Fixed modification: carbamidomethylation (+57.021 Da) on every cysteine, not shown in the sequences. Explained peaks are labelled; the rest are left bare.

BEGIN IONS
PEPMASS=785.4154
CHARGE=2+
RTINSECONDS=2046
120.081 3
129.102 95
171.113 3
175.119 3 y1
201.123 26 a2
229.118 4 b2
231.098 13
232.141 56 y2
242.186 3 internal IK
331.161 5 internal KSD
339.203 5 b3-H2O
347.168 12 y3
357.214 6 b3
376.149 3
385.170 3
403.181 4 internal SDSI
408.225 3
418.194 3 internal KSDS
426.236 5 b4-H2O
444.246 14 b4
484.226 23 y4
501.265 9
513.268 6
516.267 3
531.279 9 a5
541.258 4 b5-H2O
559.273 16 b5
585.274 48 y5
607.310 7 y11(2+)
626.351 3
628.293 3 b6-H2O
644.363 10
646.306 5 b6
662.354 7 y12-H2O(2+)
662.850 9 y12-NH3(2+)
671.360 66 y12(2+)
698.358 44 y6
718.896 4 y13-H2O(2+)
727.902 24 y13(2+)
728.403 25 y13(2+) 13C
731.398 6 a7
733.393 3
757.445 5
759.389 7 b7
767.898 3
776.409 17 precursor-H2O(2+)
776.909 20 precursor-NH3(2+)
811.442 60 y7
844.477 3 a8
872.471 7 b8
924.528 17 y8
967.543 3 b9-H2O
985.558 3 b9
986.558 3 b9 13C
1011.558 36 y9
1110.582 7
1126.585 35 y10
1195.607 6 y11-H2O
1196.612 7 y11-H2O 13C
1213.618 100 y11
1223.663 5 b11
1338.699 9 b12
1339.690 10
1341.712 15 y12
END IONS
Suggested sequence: DIKSDSILLTHDGR (confident, 99%)
Modifications: none; Chemical formula: C66H112N20O24; Monoisotopic mass: 1568.8158 Da; Explained intensity: 82%; Cleavages seen: 13 of 13; Protein match: Serine/threonine-protein kinase PAK 4 (PAK4, O96013); Species: Homo sapiens; Measured neutral mass: 1568.816 Da; Order not shown by the fragments: none

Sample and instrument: This one is from Homo sapiens. The protease used was trypsin. MS2 fragmentation method: HCD.